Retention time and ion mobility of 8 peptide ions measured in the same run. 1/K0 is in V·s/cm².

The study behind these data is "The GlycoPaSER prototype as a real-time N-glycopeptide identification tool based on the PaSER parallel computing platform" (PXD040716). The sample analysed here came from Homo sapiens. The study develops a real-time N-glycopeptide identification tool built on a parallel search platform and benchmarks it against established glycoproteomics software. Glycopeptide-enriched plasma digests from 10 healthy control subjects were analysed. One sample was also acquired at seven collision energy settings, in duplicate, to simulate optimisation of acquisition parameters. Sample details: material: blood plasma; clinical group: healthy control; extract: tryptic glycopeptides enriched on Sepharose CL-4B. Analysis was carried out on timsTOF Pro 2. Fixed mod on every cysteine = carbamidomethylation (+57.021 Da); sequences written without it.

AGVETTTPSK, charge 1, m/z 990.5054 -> 1/K0 1.331, RT 1.7 min
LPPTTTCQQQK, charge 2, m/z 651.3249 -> 1/K0 0.848, RT 6.3 min
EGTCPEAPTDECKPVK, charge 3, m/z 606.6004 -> 1/K0 0.783, RT 7.4 min
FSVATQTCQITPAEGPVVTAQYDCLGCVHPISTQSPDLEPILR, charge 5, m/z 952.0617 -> 1/K0 1.028, RT 19.5 min
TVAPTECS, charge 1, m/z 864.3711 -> 1/K0 1.186, RT 5.6 min
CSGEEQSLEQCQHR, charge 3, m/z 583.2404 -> 1/K0 0.812, RT 6.5 min
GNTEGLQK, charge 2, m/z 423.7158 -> 1/K0 0.733, RT 0.8 min
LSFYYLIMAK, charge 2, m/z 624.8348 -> 1/K0 0.932, RT 21.1 min